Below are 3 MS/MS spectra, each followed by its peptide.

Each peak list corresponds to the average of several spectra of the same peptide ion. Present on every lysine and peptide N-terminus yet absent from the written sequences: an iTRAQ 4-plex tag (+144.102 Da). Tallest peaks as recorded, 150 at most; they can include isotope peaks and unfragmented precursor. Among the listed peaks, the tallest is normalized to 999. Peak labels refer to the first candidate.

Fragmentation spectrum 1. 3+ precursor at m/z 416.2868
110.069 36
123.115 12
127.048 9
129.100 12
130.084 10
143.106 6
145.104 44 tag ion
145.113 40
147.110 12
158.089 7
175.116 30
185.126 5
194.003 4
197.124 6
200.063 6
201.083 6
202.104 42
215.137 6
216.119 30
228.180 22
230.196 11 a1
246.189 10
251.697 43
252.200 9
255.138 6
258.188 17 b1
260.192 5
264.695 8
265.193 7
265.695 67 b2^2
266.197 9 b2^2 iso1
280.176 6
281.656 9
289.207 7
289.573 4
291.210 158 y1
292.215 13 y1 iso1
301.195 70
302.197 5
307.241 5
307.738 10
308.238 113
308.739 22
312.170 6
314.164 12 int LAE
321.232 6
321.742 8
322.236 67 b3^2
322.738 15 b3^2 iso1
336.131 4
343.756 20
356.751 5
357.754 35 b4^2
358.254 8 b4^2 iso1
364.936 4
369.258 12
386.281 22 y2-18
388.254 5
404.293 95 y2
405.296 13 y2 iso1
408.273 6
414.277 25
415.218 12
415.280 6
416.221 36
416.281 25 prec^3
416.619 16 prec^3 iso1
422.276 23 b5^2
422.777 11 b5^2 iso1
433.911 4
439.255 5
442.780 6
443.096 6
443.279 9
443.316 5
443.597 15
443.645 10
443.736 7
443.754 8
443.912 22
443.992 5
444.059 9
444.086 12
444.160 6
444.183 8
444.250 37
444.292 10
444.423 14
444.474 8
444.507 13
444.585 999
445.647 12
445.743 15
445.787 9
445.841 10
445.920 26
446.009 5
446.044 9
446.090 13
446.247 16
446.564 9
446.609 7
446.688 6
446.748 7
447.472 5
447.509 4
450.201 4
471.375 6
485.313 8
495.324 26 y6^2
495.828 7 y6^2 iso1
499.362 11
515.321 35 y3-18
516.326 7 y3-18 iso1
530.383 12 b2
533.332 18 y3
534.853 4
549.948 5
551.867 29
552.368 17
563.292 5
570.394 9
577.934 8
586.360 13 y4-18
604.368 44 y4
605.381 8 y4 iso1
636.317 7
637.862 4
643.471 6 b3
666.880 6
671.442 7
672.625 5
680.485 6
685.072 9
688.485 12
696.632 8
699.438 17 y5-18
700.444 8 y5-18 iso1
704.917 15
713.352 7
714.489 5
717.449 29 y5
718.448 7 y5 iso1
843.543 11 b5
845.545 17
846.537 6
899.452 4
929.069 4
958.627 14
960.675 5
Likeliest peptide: LKLAEIK (99%)
Bond coverage: 6 of 6

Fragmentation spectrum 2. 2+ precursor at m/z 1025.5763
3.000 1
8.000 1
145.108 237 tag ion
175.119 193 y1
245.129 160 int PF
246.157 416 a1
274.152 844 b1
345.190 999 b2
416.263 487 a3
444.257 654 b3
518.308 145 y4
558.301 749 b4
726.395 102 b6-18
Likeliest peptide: EAVNVSLANLLTYPFVR (90%)
Bond coverage: 6 of 16

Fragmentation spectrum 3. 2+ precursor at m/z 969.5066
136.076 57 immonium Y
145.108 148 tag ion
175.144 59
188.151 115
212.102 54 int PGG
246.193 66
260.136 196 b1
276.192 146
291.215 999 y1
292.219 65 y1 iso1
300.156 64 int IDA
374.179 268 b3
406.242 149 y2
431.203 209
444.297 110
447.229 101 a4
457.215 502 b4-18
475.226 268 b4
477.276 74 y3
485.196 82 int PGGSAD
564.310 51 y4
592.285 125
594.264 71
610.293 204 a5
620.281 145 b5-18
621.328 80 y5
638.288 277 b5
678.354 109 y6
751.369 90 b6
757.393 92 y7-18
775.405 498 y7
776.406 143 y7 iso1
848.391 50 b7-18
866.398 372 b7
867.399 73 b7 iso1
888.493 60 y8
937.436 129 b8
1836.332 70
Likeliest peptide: DGGTYIDAILPGGSADK (99%)
Bond coverage: 15 of 16

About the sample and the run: Biological source: Arabidopsis thaliana. The technique used to fragment the peptides was HCD.